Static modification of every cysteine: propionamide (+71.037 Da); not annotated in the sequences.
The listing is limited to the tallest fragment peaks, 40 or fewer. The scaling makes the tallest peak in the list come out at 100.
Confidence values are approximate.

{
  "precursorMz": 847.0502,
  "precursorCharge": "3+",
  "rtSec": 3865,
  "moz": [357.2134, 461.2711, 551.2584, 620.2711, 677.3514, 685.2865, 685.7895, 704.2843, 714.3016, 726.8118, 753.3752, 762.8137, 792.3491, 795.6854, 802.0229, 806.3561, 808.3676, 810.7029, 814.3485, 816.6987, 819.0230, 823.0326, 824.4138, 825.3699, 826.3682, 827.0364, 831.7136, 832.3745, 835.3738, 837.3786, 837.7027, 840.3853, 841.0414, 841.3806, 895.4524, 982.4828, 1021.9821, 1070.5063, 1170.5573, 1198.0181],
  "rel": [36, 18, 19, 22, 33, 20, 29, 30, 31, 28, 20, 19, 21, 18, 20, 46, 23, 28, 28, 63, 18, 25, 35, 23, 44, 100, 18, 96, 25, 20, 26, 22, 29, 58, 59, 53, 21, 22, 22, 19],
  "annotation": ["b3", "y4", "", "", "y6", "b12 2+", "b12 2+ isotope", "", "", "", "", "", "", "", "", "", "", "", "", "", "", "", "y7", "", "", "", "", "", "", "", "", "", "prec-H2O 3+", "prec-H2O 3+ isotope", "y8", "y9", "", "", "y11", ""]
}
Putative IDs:
- LKDLNSQADSLMTSSAFDTSQVK, carrying an iron(III) ion in place of three protons (+52.911 Da) at an undetermined site | 40%

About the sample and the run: Source species: Homo sapiens. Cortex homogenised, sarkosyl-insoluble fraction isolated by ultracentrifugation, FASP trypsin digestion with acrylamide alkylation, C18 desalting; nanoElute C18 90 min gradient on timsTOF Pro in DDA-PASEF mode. Experimental condition: material: cerebral cortex; clinical group: Alzheimer disease; extract: sarkosyl-insoluble fraction. Protease used: trypsin. The mass spectrometer was timsTOF Pro.